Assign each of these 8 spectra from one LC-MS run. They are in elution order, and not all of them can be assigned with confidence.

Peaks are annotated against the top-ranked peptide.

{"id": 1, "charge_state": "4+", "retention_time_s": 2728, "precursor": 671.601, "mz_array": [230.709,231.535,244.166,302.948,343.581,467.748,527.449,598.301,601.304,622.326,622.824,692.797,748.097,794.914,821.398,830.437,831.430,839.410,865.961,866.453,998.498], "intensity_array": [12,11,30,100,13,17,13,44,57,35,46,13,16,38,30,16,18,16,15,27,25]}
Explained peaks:
  244.166 y2 +PK
  998.498 y9
  794.914 y14^2
  830.437 y15^2 +A
  865.961 y16^2 +A
  598.301 b6
  839.410 b9 +PGS
  821.398 b9-H2O
  467.748 b10-H2O^2
Assignment: QRAAGNPGSLAAPIDHKPC[Carbamidomethyl]SAPLEPK as its M+1 isotope 0.90
PTMs: carbamidomethylation on C19 | Elemental formula: C115H188N36O36S | Calculated mass: 2681.3708 Da | Share of listed intensity explained: 39%

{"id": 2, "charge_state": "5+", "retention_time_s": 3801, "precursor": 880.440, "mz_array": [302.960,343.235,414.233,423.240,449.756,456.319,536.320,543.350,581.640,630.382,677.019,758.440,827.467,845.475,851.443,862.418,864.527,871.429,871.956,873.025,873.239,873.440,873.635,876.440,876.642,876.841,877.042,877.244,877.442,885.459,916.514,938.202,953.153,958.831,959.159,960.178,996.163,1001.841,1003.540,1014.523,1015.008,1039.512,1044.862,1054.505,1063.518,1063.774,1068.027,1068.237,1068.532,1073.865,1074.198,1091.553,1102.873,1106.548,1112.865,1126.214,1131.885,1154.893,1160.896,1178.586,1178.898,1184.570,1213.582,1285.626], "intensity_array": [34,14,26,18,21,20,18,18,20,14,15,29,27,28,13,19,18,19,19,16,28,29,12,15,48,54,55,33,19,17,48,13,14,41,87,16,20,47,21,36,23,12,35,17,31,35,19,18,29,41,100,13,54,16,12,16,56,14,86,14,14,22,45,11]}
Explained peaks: none made
Assignment: no confident match

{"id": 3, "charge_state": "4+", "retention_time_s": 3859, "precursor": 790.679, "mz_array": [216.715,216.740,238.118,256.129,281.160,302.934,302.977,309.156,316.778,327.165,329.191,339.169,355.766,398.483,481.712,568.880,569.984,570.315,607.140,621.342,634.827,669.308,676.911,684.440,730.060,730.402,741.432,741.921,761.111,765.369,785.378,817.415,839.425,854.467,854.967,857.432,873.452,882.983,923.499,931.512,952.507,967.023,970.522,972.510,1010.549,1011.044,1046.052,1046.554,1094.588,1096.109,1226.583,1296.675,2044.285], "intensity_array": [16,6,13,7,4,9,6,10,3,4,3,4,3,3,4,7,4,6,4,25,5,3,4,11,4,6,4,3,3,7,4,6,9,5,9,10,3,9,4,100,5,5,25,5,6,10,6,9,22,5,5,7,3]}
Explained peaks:
  676.911 y13^2
  741.432 y14^2 +E
  854.467 y16^2 +PE
  569.984 y16^3
  882.983 y17^2 +G
  931.512 y18^2 +P
  621.342 y18^3
  967.023 y19^2 +A
  1010.549 y20^2 +S
  1094.588 y22^2 +PA
  730.060 y22^3
  857.432 b9
  970.522 b10 +L
  1296.675 b14
  839.425 b9-H2O
  952.507 b10-H2O
  238.118 int PAS-H2O
  256.129 int PAS
  327.165 int PASA
  570.315 y16^3 iso1
  854.967 y16^2 iso1
  1011.044 y20^2 iso1
Assignment: GSEGKPSLTLPASAPGPEEALTTVTVAPAPRR as its M+2 isotope 0.90
PTMs: none | Elemental formula: C137H229N39O46 | Calculated mass: 3156.6779 Da | Share of listed intensity explained: 63%

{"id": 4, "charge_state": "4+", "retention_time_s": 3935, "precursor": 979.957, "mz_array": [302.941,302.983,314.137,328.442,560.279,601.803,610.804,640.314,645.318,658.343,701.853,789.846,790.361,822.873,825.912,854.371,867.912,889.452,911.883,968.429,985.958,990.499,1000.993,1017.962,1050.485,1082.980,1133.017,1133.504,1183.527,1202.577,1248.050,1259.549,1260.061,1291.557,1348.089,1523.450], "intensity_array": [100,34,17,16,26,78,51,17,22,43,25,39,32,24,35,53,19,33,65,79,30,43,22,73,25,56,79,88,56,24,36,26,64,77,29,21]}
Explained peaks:
  789.846 y13^2
  854.371 y14^2 +E
  911.883 y15^2 +D
  968.429 y16^2 +L
  1017.962 y17^2 +V
  1133.017 y19^2 +TE
  1183.527 y20^2 +T
  1248.050 y21^2 +E
  1291.557 y22^2 +S
  1348.089 y23^2 +I
  1133.504 y30^3
  889.452 b8
  990.499 b9 +T
  560.279 b10^2 +E
  610.804 b11^2 +T
  825.912 b15^2
  985.958 y17-CH4SO^2
  1202.577 b11-H2O
  601.803 b11-H2O^2
  658.343 b12-H2O^2
  701.853 b13-H2O^2
  867.912 b16-NH3^2
Assignment: KHHNSSVVTETISETTEVLDEPFEDSDSERPM[Oxidation]PR as its M+2 isotope 0.85
PTMs: oxidation on M32 | Elemental formula: C163H256N46O64S | Calculated mass: 3913.7912 Da | Share of listed intensity explained: 69%

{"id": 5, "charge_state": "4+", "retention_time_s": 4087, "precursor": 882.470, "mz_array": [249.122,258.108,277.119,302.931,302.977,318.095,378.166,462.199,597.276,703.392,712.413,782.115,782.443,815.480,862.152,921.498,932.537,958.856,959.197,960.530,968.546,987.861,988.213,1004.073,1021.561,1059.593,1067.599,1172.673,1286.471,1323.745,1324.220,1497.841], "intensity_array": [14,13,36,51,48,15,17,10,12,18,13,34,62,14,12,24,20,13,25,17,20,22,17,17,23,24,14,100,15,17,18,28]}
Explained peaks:
  703.392 y5
  960.530 y7 +KE
  1059.593 y8 +V
  1172.673 y9 +I
  1497.841 y12 +PEV
  932.537 y15^2 +THK
  1067.599 y18^2 +QAA
  782.115 y20^3 +PL
  318.095 int DSD
  378.166 int FET
  782.443 y20^3 iso1
Assignment: SVFETSLDSDVPLQAATHKPEVIVKETWLQR as its M+3 isotope 0.90
PTMs: none | Elemental formula: C158H251N41O50 | Calculated mass: 3522.8358 Da | Share of listed intensity explained: 45%

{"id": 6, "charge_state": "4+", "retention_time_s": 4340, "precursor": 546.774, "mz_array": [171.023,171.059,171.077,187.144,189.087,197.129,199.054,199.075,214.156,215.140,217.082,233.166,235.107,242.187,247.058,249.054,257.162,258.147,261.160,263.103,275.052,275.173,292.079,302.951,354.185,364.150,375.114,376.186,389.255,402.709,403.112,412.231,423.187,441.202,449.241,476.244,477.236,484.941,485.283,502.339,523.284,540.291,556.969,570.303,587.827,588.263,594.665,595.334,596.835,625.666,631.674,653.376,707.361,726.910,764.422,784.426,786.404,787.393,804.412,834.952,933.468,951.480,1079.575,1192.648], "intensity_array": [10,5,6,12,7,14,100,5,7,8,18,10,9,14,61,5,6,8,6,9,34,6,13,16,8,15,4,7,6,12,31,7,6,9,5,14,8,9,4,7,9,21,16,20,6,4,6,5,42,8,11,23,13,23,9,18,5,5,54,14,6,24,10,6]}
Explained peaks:
  275.173 y2 +QK
  412.231 y3 +H
  570.303 y5 +SA
  707.361 y6 +H
  354.185 y6^2
  804.412 y7 +P
  402.709 y7^2
  951.480 y8 +F
  476.244 y8^2
  1079.575 y9 +K
  540.291 y9^2
  1192.648 y10 +L
  596.835 y10^2
  653.376 y11^2 +I
  726.910 y12^2 +F
  484.941 y12^3
  784.426 y13^2 +D
  523.284 y13^3
  834.952 y14^2 +T
  556.969 y14^3
  594.665 y15^3 +L
  275.052 b2 +C[Pyro-carbamidomethyl]M
  403.112 b3 +Q
  257.162 y2-H2O
  258.147 y2-NH3
  786.404 y7-H2O
  787.393 y7-NH3
  933.468 y8-H2O
  587.827 y10-H2O^2
  247.058 a2
  375.114 a3
  187.144 int LT-CO
  189.087 int TD-CO
  197.129 int LT-H2O
  215.140 int LT
  217.082 int TD
  233.166 int FI-CO
  235.107 int DF-CO
  242.187 int LK
  261.160 int FI
  263.103 int DF
  364.150 int TDF
  376.186 int DFI
  389.255 int LKF
  477.236 int LTDF
  502.339 int FILK
Assignment: C[Pyro-carbamidomethyl]MQLTDFILKFPHSAHQK 0.75

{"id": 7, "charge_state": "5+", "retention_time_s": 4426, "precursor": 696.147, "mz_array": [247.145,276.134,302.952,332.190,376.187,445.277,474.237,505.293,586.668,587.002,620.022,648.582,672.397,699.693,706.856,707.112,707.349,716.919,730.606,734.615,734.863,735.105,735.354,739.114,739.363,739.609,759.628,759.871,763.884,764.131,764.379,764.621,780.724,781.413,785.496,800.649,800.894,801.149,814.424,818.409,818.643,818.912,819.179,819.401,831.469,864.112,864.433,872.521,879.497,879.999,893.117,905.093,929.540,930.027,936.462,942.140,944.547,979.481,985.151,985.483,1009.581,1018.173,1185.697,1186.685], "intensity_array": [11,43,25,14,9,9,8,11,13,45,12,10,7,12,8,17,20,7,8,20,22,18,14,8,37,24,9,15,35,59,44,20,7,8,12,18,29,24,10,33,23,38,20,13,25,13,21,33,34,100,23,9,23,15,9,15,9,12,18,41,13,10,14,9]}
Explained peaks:
  332.190 y3 +GQK
  445.277 y4 +L
  672.397 y6 +NI
  785.496 y7 +L
  872.521 y8 +S
  1009.581 y9 +H
  505.293 y9^2
  699.693 y18^3
  780.724 y20^3 +QD
  818.409 y21^3 +L
  864.112 y22^3 +H
  893.117 y23^3 +S
  942.140 y24^3 +F
  985.151 y25^3 +E
  1018.173 y26^3 +V
  276.134 b3 +GFA
  376.187 int FVE
  985.483 y25^3 iso1
Assignment: GFAFVEFSHLQDATRWMEANQHSLNILGQK as its M+2 isotope 0.95
PTMs: none | Elemental formula: C156H232N44O45S | Calculated mass: 3473.6939 Da | Share of listed intensity explained: 25%

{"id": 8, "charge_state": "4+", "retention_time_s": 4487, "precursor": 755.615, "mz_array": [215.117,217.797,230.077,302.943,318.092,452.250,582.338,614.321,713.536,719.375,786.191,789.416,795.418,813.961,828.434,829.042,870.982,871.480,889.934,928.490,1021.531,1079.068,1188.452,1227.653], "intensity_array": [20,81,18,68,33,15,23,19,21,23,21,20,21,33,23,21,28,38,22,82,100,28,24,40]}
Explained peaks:
  452.250 y4
  870.982 y16^2
  928.490 y17^2 +D
  1021.531 y18^2 +W
  318.092 int SDD
  871.480 y16^2 iso1
Assignment: GTGQSDDSDIWDDTALIKAYDKAVASFK as its M+2 isotope 0.55

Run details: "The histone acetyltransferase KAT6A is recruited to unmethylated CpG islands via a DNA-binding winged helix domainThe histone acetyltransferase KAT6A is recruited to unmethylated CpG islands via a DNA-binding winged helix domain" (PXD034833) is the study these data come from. The origin of the sample is Homo sapiens. Cleaved with trypsin. MS instrument: Q Exactive HF | fragmentation: HCD.